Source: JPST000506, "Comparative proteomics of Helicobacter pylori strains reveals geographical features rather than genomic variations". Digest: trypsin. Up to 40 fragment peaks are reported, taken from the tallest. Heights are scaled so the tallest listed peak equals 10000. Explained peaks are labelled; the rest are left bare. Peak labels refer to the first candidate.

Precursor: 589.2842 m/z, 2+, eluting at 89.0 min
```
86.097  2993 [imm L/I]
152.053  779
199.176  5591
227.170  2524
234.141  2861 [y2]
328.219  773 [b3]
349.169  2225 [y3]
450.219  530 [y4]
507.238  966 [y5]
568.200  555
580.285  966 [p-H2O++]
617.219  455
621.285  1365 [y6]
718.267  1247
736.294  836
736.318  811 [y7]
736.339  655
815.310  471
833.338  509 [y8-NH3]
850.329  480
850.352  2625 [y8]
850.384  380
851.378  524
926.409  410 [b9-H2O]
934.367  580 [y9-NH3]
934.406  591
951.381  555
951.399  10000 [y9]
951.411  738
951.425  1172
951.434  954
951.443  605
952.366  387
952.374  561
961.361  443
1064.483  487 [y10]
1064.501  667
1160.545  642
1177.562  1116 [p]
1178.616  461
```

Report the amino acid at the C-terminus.
Lysine, i.e. K.

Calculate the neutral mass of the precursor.
1176.554 Da, which is the difference m/z − 1.00728 multiplied by 2.

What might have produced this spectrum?
- LLTNDNGTN(+0.98)SK, 0.99